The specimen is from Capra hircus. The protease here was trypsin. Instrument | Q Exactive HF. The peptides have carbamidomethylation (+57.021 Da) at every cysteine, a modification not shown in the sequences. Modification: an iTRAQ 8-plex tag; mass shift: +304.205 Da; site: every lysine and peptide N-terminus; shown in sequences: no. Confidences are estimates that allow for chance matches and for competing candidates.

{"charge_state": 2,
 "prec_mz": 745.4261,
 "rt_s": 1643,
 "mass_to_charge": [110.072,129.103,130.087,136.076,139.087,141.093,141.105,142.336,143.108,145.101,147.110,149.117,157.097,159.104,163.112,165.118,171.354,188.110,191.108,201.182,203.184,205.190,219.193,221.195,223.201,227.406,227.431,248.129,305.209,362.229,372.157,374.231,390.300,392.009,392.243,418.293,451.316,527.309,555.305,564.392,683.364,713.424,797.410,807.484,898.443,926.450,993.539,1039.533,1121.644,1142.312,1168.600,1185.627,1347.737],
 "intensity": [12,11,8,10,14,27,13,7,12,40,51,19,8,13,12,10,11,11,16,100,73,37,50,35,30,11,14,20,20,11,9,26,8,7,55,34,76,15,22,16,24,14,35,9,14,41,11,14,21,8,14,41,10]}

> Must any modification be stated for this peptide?
Negative.

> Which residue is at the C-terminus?
That is lysine (K).

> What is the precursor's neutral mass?
Subtract 1.00728 from the m/z and multiply the result by 2: 1488.838 Da.

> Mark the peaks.
* 451.316 = y1
* 807.484 = y4
* 392.243 = b1
* 555.305 = b2
* 683.364 = b3
* 797.410 = b4
* 926.450 = b5
* 1039.533 = b6
* 527.309 = a2
* 136.076 = immonium Y
* 305.209 = whole tag

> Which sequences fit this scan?
SYQNEIK, 98%

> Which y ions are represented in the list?
y1 and y4.

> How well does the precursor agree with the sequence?
The expected m/z is 745.4272, making the error -1.4 ppm.

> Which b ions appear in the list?
b1, b2, b3, b4, b5 and b6.